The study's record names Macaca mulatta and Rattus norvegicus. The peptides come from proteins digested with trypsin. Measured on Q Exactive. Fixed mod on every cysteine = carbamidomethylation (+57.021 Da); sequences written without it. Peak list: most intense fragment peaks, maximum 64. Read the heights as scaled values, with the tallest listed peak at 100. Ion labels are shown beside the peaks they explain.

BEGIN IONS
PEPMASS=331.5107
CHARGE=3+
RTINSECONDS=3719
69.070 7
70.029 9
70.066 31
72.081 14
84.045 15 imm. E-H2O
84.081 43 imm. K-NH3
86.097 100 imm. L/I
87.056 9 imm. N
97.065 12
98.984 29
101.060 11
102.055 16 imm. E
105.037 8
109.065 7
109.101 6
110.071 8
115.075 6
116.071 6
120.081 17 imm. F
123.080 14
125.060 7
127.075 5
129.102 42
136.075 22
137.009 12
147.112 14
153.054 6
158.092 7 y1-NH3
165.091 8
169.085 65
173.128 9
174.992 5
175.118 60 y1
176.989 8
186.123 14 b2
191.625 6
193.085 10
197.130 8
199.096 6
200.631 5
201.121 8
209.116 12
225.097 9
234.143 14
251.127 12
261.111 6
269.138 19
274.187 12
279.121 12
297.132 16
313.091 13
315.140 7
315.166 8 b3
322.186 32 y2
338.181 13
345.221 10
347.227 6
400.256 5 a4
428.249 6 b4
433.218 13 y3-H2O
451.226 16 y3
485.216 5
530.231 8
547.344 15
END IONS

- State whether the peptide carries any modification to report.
  No, there is none to report.

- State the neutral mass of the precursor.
  With 1.00728 as the proton mass, (m/z − 1.00728) × 3 = 991.510 Da.

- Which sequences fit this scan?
  * GKELNEFR (prob. 99%)

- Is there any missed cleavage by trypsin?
  1: after K2.